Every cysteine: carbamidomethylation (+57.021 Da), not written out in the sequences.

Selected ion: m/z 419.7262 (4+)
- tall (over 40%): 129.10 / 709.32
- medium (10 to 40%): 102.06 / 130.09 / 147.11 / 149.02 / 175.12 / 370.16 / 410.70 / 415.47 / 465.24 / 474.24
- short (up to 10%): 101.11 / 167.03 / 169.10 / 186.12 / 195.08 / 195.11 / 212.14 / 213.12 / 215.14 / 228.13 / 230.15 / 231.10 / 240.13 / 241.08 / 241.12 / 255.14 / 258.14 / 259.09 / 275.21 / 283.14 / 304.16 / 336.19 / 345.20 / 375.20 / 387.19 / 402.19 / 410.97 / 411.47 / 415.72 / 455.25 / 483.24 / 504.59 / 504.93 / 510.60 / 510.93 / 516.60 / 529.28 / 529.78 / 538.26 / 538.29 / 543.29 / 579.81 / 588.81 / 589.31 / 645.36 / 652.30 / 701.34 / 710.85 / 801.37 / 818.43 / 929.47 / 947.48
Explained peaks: 147.11 y1 +K, 275.21 y2 +K, 345.20 y5(2+) +ERE, 818.43 y6 +E, 947.48 y7 +E, 474.24 y7(2+), 538.29 y8(2+) +K, 588.81 y9(2+) +T, 645.36 y10(2+) +I, 516.60 y12(3+) +EE, 258.14 b2 +KE, 387.19 b3 +E, 701.34 b11(2+), 510.60 b12(3+) +K, 129.10 y1-H2O, 130.09 y1-NH3, 336.19 y5-H2O(2+), 929.47 y7-H2O, 465.24 y7-H2O(2+), 529.28 y8-H2O(2+), 529.78 y8-NH3(2+), 579.81 y9-H2O(2+), 240.13 b2-H2O, 241.12 b2-NH3, 370.16 b3-NH3, 483.24 b4-NH3, 101.11 a1, 230.15 a2, 415.47 precursor-NH3(4+), 543.29 int EREK, 102.06 imm E, 415.72 precursor-NH3(4+) 13C, 510.93 b12(3+) 13C, 589.31 y9(2+) 13C
Assignment: KEEITKEEEREKK - almost certain
Mods: none | Formula: C70H122N20O27 | Precursor error: -1.9 ppm | Cleavages seen: 10 of 12 | Taxon: Homo sapiens | Precursor neutral mass: 1674.876 Da | Residues whose order the peaks leave open: E9-E11

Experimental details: The sample comes from Homo sapiens. The sample: method: strong cation exchange fractionation; extract: strong cation exchange peptide fraction; fraction: SCX fraction 5. Digestion was done with trypsin. Fragmentation was carried out by HCD.